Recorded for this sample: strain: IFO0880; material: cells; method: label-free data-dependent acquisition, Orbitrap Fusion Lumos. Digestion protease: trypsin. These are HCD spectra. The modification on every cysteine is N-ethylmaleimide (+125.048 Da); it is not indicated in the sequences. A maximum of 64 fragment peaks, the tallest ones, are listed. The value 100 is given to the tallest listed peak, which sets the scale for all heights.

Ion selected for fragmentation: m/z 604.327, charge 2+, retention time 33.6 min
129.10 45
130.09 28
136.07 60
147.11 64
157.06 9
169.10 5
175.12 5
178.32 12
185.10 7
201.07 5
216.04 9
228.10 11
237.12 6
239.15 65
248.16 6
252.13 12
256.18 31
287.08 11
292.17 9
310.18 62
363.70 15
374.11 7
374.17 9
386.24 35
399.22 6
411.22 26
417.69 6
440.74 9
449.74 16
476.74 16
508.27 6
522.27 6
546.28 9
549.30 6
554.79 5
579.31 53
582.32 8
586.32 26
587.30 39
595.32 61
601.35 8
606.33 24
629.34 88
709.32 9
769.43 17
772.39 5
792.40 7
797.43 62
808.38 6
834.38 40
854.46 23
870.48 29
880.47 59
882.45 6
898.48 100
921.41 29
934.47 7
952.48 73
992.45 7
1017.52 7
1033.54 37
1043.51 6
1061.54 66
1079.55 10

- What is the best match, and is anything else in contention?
  VRPFEPATYK
Est. probability: 99%

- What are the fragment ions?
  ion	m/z
y1-H2O	129.10
y1-NH3	130.09
immonium Y	136.07
y1	147.11
int PA	169.10
b2-NH3	239.15
b2	256.18
y2-H2O	292.17
y2	310.18
b6^2	363.70
int PFE	374.17
b7^2	399.22
y3	411.22
b8-H2O^2	440.74
b8^2	449.74
y8^2	476.74
b9-H2O^2	522.27
y9-NH3^2	546.28
y9^2	554.79
y5	579.31
precursor-H2O^2	595.32
a5	601.35
b5	629.34
a7	769.43
b7	797.43
a8	870.48
b8-H2O	880.47
b8	898.48
y8-H2O	934.47
y8	952.48
a9	1033.54
b9	1061.54